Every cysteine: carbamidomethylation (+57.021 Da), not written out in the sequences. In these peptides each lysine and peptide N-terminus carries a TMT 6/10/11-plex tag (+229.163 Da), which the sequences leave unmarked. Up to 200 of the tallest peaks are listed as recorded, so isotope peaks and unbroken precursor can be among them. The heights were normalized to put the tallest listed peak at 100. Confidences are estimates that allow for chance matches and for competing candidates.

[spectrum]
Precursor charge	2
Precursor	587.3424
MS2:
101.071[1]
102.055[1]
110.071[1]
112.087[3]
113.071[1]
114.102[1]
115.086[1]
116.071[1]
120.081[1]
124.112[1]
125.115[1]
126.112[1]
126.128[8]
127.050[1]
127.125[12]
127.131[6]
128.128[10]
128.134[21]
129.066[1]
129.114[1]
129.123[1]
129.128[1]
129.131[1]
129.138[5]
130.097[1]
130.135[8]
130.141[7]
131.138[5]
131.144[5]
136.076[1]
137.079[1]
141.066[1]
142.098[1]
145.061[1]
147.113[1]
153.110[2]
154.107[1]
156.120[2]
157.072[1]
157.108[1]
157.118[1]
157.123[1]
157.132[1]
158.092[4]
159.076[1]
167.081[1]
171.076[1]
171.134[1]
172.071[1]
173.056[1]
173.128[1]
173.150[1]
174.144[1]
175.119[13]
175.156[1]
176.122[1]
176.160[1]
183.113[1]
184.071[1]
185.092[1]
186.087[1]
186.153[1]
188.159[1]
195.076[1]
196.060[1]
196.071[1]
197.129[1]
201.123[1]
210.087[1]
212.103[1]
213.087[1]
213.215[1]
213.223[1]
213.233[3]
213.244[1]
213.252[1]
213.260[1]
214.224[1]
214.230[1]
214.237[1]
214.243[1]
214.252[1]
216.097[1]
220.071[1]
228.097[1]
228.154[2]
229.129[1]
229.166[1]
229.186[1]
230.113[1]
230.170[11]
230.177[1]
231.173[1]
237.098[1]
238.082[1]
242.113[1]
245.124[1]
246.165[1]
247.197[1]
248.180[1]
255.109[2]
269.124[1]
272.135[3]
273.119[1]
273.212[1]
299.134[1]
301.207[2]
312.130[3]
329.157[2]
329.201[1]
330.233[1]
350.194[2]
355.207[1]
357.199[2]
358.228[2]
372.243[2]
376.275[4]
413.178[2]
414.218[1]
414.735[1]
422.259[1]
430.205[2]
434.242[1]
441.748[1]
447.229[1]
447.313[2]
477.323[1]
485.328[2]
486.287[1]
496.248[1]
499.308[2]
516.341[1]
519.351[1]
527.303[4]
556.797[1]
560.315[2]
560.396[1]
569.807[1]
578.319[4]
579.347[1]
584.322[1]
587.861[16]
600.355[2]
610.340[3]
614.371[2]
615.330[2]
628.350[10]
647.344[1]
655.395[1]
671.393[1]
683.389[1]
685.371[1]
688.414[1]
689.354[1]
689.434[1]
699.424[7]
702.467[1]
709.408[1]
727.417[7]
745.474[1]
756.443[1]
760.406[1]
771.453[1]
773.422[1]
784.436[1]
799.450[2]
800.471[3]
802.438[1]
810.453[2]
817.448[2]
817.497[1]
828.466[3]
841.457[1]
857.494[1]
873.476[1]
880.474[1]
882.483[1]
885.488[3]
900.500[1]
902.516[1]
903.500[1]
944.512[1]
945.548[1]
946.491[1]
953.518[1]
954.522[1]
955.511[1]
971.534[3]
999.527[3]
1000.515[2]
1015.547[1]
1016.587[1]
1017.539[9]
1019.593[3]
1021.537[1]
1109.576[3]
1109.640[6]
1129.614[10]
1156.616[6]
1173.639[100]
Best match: AAIEGQTVR
Certainty: 90%
Monoisotopic mass: 1172.6716 Da
Explained intensity: 31%
Precursor neutral mass: 1172.670 Da
Order not shown by the fragments: none
Assigned peaks: 101.071 Q immonium, 102.055 E immonium, 112.087 R-NH3 immonium, 126.128 reporter ion, 127.125 reporter ion, 127.131 reporter ion, 128.128 reporter ion, 128.134 reporter ion, 129.114 R immonium, 129.128 reporter ion, 129.131 reporter ion, 129.138 reporter ion, 130.135 reporter ion, 130.141 reporter ion, 131.138 reporter ion, 131.144 reporter ion, 157.108 y1-H2O, 158.092 y1-NH3, 175.119 y1, 176.122 y1 M+1, 230.170 whole tag, 231.173 whole tag M+1, 273.212 a1, 301.207 b1, 372.243 b2, 485.328 b3, 560.315 y5, 614.371 b4, 671.393 b5, 689.354 y6, 771.453 a6, 784.436 y7-H2O, 799.450 b6, 802.438 y7, 873.476 y8, 882.483 b7-H2O, 900.500 b7

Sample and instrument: This one is from Homo sapiens. Conditions of this sample: material: esophageal biopsy; multiplexed: Barrett's esophagus, paired adjacent normal and non-Barrett's control biopsies. Protein digestion was performed with trypsin. The mass spectrometer was Q Exactive HF-X. Note that fragments of known charge are reported as if singly charged.